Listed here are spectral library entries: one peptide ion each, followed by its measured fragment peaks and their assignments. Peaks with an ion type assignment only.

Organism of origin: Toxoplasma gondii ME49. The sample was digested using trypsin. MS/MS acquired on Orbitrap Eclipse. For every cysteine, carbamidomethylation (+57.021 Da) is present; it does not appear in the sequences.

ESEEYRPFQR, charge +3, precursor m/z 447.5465
102.054 219 (a_1)
112.085 50 (immonium R-NH3)
120.080 106 (immonium F)
136.074 138 (immonium Y)
175.118 226 (y_1)
189.086 90 (a_2)
199.070 160 (b_2-H2O)
217.082 55 (b_2)
241.081 78 (int EE-H2O)
259.091 37 (int EE)
274.151 63 (y_4++)
276.133 45 (int FQ)
286.151 36 (y_2-NH3)
320.170 43 (int YR)
343.689 50 (y_5-NH3++)
352.203 230 (y_5++)
433.735 999 (y_6++)
449.214 35 (int EYR)
450.245 69 (y_3)
489.251 321 (y_7-H2O++)
489.745 65 (y_7-NH3++)
498.256 539 (y_7++)
530.273 55 (y_4-NH3)
547.299 618 (y_4)
553.773 572 (y_8-H2O++)
562.778 494 (y_8++)
597.287 46 (y_9-H2O++)
606.295 263 (y_9++)
686.374 60 (y_5-NH3)
849.439 58 (y_6-NH3)
Est. probability: 99%

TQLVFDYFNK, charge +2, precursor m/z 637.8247
101.071 40 (immonium Q)
120.081 90 (immonium F)
129.102 122 (y_1-H2O)
136.076 112 (immonium Y)
147.113 66 (y_1)
185.165 65 (int LV-CO)
202.118 53 (a_2)
212.103 55 (b_2-H2O)
213.087 41 (b_2-NH3)
213.160 42 (int LV)
230.114 999 (b_2)
242.150 37 (int QL)
244.129 46 (y_2-NH3)
261.155 182 (y_2)
263.103 41 (int FD)
279.098 33 (int DY)
326.171 64 (b_3-NH3)
343.198 291 (b_3)
362.170 49 (int VFD)
408.225 191 (y_3)
426.166 167 (int FDY)
571.288 242 (y_4)
578.297 77 (y_9-H2O++)
686.315 194 (y_5)
704.361 41 (b_6)
833.383 607 (y_6)
932.451 472 (y_7)
1028.515 29 (y_8-NH3)
1045.536 718 (y_8)
1156.564 85 (y_9-NH3)
Est. probability: 99%

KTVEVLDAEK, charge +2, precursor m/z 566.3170
84.080 544 (immonium K-NH3)
86.096 377 (immonium L/I)
102.055 117 (immonium E)
129.102 813 (y_1-H2O)
130.086 143 (y_1-NH3)
147.113 317 (y_1)
213.123 91 (b_2-NH3)
258.144 88 (y_2-H2O)
276.155 89 (y_2)
330.167 102 (y_3-NH3)
347.194 319 (y_3)
462.217 171 (y_4)
557.310 269 (p-H2O++)
575.307 209 (y_5)
674.371 237 (y_6)
785.449 139 (b_7)
803.418 375 (y_7)
902.483 682 (y_8)
985.533 206 (b_9)
1003.533 999 (y_9)
Est. probability: 99%

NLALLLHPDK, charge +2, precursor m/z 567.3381
86.096 196 (immonium L/I)
110.071 119 (immonium H)
129.102 66 (y_1-H2O)
147.113 50 (y_1)
157.133 45 (int LA-CO)
185.128 47 (int LA)
200.139 908 (a_2)
211.108 40 (b_2-NH3)
228.134 530 (b_2)
235.118 44 (int HP)
282.145 58 (b_3-NH3)
298.212 70 (int LAL)
299.172 370 (b_3)
359.193 348 (y_3)
364.235 118 (int LLH)
412.256 86 (b_4)
418.258 33 (y_7++)
453.773 48 (y_8++)
477.319 117 (int LLLH)
478.242 113 (y_4-H2O)
496.252 194 (y_4)
510.317 39 (y_9++)
525.341 51 (b_5)
609.335 197 (y_5)
722.419 367 (y_6)
835.503 533 (y_7)
906.539 999 (y_8)
Est. probability: 99%

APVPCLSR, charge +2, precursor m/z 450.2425
86.096 535 (immonium L/I)
112.086 25 (immonium R-NH3)
133.042 29 (immonium C(cam))
141.102 205 (a_2)
158.092 94 (y_1-NH3)
169.097 440 (b_2)
169.133 148 (int PV-CO)
175.119 211 (y_1)
197.128 63 (int PV)
258.089 68 (int PC)
268.166 34 (b_3)
316.663 246 (y_5++)
375.234 33 (y_3)
441.233 39 (p-H2O++)
535.266 52 (y_4)
615.289 46 (y_5-NH3)
632.318 999 (y_5)
731.387 148 (y_6)
Est. probability: 99%